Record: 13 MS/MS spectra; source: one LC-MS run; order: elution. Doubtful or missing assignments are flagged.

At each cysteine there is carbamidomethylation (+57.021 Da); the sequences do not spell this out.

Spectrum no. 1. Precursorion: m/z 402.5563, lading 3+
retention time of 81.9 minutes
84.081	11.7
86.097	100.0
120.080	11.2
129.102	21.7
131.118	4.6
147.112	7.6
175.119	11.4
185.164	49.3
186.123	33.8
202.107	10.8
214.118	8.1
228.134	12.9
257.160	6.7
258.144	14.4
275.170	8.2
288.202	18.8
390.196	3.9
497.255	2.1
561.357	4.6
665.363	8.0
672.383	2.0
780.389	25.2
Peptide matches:
1. VINVDFKDQK (70%)
2. VLNVDFKDQK (30%)
I/L variants: identical fragment masses.
Ion assignments (first sequence): 147.11 -> y1 | 275.17 -> y2 | 390.20 -> y3 | 665.36 -> y5 | 780.39 -> y6 | 497.26 -> y8(2+) | 129.10 -> y1-H2O | 257.16 -> y2-H2O | 258.14 -> y2-NH3 | 185.16 -> a2 | 186.12 -> int NV-CO | 214.12 -> int NV | 228.13 -> int IN | 84.08 -> imm(K-NH3) | 86.10 -> imm(L/I) | 120.08 -> imm(F)

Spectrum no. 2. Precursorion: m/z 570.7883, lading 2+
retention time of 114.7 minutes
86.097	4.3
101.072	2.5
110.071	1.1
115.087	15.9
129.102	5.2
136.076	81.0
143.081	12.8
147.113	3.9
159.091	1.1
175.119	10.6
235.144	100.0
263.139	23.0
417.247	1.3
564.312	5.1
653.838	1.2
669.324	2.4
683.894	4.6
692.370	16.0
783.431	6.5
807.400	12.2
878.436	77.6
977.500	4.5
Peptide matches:
1. YVADQFIER (99%)
PTMs: none
Monoisotopic mass: 1139.5611 Da
Intensity explained: 86%
Protein match: Adenine phosphoribosyltransferase (apt, Q88F33)
Protein positions: 40-48
Ion assignments: 175.12 -> y1 | 417.25 -> y3 | 564.31 -> y4 | 692.37 -> y5 | 807.40 -> y6 | 878.44 -> y7 | 977.50 -> y8 | 263.14 -> b2 | 235.14 -> a2 | 86.10 -> imm(L/I) | 101.07 -> imm(Q) | 136.08 -> imm(Y)

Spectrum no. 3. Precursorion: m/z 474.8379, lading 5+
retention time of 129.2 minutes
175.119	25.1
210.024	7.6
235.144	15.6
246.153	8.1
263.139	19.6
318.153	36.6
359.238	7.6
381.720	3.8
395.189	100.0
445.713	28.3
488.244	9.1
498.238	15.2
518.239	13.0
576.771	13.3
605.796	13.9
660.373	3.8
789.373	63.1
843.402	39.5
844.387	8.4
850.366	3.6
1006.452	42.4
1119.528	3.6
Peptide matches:
1. GVYHLTGDYIVVYTPGHGHER (90%)
PTMs: none
Monoisotopic mass: 2369.1553 Da
Intensity explained: 86%
Protein match: Peptide chain release factor 3 (prfC, Q88PH8)
Protein positions: 179-199
Ion assignments: 175.12 -> y1 | 498.24 -> y4 | 318.15 -> y5(2+) | 789.37 -> y7 | 395.19 -> y7(2+) | 445.71 -> y8(2+) | 576.77 -> y10(2+) | 843.40 -> b8 | 1006.45 -> b9 | 1119.53 -> b10 | 518.24 -> y9-H2O(2+) | 235.14 -> int VY-CO | 263.14 -> int VY

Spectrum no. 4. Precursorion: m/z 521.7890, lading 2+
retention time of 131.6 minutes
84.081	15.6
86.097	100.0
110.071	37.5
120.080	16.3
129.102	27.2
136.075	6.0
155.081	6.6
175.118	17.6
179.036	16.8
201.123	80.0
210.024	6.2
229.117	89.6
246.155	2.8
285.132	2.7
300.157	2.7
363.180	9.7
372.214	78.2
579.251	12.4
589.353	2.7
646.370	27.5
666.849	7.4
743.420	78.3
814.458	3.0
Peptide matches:
1. DLAPGMVLAR (99%)
PTMs: none
Monoisotopic mass: 1041.5641 Da
Intensity explained: 76%
Protein match: Response regulator (PP_2942, Q88IQ7)
Protein positions: 389-398
Ion assignments: 175.12 -> y1 | 246.16 -> y2 | 589.35 -> y5 | 646.37 -> y6 | 743.42 -> y7 | 372.21 -> y7(2+) | 814.46 -> y8 | 229.12 -> b2 | 300.16 -> b3 | 201.12 -> a2 | 155.08 -> int PG | 86.10 -> imm(L/I)

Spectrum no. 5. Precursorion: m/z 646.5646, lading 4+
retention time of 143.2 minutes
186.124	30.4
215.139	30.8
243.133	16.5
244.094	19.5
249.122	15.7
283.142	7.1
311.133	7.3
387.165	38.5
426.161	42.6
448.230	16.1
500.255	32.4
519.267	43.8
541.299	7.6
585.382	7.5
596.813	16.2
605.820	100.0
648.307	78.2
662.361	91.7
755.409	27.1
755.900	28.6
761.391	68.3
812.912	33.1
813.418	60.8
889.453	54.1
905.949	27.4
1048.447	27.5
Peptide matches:
1. EAGADINTGEDWIELDMHGKRPK at M+1 (65%)
2. EAGAEITTGEDWIELDMHGKRPK (10%)
3. EAGAELTTGEDWIELDMHGKRPK (10%)
Ion assignments (first sequence): 585.38 -> y5 | 541.30 -> y9(2+) | 605.82 -> y10(2+) | 662.36 -> y11(2+) | 755.41 -> y12(2+) | 812.91 -> y13(2+) | 905.95 -> y15(2+) | 596.81 -> y10-H2O(2+) | 311.13 -> b4-H2O | 426.16 -> b5-H2O | 244.09 -> int GAD | 813.42 -> y13(2+)+i

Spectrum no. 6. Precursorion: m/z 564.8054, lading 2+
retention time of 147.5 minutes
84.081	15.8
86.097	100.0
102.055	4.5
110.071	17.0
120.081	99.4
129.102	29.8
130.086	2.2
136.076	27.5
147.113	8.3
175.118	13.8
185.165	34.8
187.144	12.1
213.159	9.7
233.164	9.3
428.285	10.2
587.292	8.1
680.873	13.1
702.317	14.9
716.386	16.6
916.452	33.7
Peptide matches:
1. LVTIDEPWR (99%)
PTMs: none
Monoisotopic mass: 1127.5975 Da
Intensity explained: 46%
Protein match: histidine kinase (PP_4695, Q88DX3)
Protein positions: 677-685
Ion assignments: 175.12 -> y1 | 587.29 -> y4 | 702.32 -> y5 | 916.45 -> y7 | 213.16 -> b2 | 185.17 -> a2 | 86.10 -> imm(L/I) | 102.06 -> imm(E)

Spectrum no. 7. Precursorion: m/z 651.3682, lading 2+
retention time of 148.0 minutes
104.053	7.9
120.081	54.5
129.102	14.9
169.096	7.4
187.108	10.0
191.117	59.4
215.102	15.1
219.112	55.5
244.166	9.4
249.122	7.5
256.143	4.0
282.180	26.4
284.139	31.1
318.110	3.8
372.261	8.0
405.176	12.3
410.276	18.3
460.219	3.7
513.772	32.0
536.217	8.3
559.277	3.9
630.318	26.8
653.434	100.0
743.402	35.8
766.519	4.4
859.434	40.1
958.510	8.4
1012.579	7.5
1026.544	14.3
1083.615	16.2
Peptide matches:
1. AFADMIPAIKPK (99%)
PTMs: none
Monoisotopic mass: 1300.7213 Da
Intensity explained: 64%
Protein match: Argininosuccinate lyase (argH, P59618)
Protein positions: 346-357
Ion assignments: 244.17 -> y2 | 372.26 -> y3 | 653.43 -> y6 | 766.52 -> y7 | 1012.58 -> y9 | 1083.62 -> y10 | 219.11 -> b2 | 405.18 -> b4 | 536.22 -> b5 | 129.10 -> y1-H2O | 191.12 -> a2 | 169.10 -> int PA | 282.18 -> int IPA | 318.11 -> int ADM | 410.28 -> int PAIK | 104.05 -> imm(M) | 120.08 -> imm(F)

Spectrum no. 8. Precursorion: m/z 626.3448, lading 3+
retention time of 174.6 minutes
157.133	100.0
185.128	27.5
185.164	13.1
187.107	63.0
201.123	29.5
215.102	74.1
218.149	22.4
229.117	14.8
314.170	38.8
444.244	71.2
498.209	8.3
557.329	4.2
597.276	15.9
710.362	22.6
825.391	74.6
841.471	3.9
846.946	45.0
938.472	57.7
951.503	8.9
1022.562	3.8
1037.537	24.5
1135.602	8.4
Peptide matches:
1. ALGSGEVKFFGQVLPEAK (90%)
PTMs: none
Monoisotopic mass: 1876.0094 Da
Intensity explained: 45%
Protein match: 3-hydroxydecanoyl-[acyl-carrier-protein] dehydratase (fabA, Q88FC4)
Protein positions: 105-122
Ion assignments: 218.15 -> y2 | 444.24 -> y4 | 557.33 -> y5 | 841.47 -> y8 | 1135.60 -> y10 | 846.95 -> y16(2+) | 185.13 -> b2 | 201.12 -> y2-NH3 | 157.13 -> a2 | 229.12 -> int EV

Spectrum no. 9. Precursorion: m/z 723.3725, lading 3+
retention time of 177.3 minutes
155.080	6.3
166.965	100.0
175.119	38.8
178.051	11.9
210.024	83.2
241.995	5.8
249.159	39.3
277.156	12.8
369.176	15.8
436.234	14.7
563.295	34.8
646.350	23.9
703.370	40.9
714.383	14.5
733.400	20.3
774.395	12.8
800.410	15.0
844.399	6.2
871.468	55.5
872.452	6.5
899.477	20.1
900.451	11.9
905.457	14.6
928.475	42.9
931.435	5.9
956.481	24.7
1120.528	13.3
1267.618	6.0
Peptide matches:
1. IYASTTNALINTGDGIGM[+15.9949]ALR (90%)
PTMs: oxidation on M18
Monoisotopic mass: 2167.0943 Da
Intensity explained: 25%
Protein match: Succinate dehydrogenase flavoprotein subunit (sdhA, Q88FA7)
Protein positions: 211-231
Ion assignments: 175.12 -> y1 | 563.30 -> y5 | 733.40 -> y7 | 905.46 -> y9 | 1120.53 -> y11 | 277.16 -> b2 | 249.16 -> a2
Probable second peptide in the scan: GRFIYYVGPVDPVGDEVVGPAGPTTATR (4+, m/z 723.37): 646.35 -> y6 | 703.37 -> y7 | 800.41 -> b6 | 899.48 -> b7

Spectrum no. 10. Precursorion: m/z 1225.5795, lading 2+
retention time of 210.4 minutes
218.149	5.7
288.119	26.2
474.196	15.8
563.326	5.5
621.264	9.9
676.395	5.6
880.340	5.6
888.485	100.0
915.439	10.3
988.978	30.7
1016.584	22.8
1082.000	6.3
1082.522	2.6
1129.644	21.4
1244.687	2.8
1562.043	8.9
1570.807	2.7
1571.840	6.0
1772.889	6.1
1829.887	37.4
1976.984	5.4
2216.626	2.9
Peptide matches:
1. TGEWFGSDYYDLKPDLMTIAK (99%)
PTMs: none
Monoisotopic mass: 2449.1512 Da
Intensity explained: 92%
Protein match: Polyamine:pyruvate transaminase (spuC-II, Q88CJ8)
Protein positions: 269-289
Ion assignments: 218.15 -> y2 | 563.33 -> y5 | 676.40 -> y6 | 888.49 -> y8 | 1016.58 -> y9 | 1129.64 -> y10 | 1244.69 -> y11 | 1570.81 -> y13 | 1772.89 -> y15 | 1829.89 -> y16 | 915.44 -> y16(2+) | 1976.98 -> y17 | 988.98 -> y17(2+) | 288.12 -> b3 | 474.20 -> b4 | 621.26 -> b5 | 880.34 -> b8

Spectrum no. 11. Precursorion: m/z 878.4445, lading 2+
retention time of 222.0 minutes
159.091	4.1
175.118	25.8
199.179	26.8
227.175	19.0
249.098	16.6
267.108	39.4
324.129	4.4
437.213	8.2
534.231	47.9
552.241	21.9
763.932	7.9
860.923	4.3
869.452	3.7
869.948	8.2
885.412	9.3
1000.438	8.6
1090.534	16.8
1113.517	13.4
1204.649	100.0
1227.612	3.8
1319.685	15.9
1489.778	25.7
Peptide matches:
1. EHGLDPAQMALAFVTR (90%)
PTMs: none
Monoisotopic mass: 1754.8774 Da
Intensity explained: 71%
Protein match: Protein tas (tas, Q88N98)
Protein positions: 283-298
Ion assignments: 175.12 -> y1 | 1204.65 -> y11 | 1319.69 -> y12 | 1489.78 -> y14 | 267.11 -> b2 | 324.13 -> b3 | 437.21 -> b4 | 552.24 -> b5 | 249.10 -> b2-H2O | 534.23 -> b5-H2O

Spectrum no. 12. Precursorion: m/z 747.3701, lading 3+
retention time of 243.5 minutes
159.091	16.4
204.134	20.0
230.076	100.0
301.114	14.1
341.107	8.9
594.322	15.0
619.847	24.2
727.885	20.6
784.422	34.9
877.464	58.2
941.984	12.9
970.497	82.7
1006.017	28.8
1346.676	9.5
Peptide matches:
1. DNAGEWLTDLRLFDVYQGK (99%)
PTMs: none
Monoisotopic mass: 2239.0909 Da
Intensity explained: 98%
Protein match: Phenylalanine--tRNA ligase beta subunit (pheT, Q88K22)
Protein positions: 727-745
Ion assignments: 204.13 -> y2 | 594.32 -> y5 | 619.85 -> y10(2+) | 727.89 -> y12(2+) | 784.42 -> y13(2+) | 877.46 -> y14(2+) | 941.98 -> y15(2+) | 970.50 -> y16(2+) | 1006.02 -> y17(2+) | 230.08 -> b2 | 301.11 -> b3 | 341.11 -> b4-NH3 | 159.09 -> imm(W)

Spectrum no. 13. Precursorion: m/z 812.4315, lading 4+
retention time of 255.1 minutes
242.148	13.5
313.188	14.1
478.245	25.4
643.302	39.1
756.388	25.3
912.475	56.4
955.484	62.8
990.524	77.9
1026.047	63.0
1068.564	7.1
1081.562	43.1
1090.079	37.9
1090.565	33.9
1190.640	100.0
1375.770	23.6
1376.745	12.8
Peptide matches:
1. GDKENVIQAIQAGVSDFVGKPFTNEQLLTK (90%)
PTMs: none
Monoisotopic mass: 3245.6932 Da
Intensity explained: 93%
Protein match: Response regulator (PP_5324, Q88C59)
Protein positions: 89-118
Ion assignments: 1190.64 -> y10 | 1375.77 -> y12 | 912.48 -> y16(2+) | 990.52 -> y18(2+) | 1026.05 -> y19(2+) | 1090.08 -> y20(2+) | 643.30 -> b6 | 756.39 -> b7 | 955.48 -> b9 | 478.25 -> b9(2+) | 1068.56 -> b10 | 1081.56 -> y20-NH3(2+) | 242.15 -> int IQ | 313.19 -> int IQA

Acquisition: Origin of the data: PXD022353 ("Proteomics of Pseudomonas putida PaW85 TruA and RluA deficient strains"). Sample species: Pseudomonas putida KT2440. Recorded for this sample: strain: PaW85 (KT2440 isogenic); material: whole cells; genotype: truA deletion; medium: M9 glucose + casamino acids; time: mid-log phase. Enzyme: trypsin. Acquisition instrument: LTQ Orbitrap XL.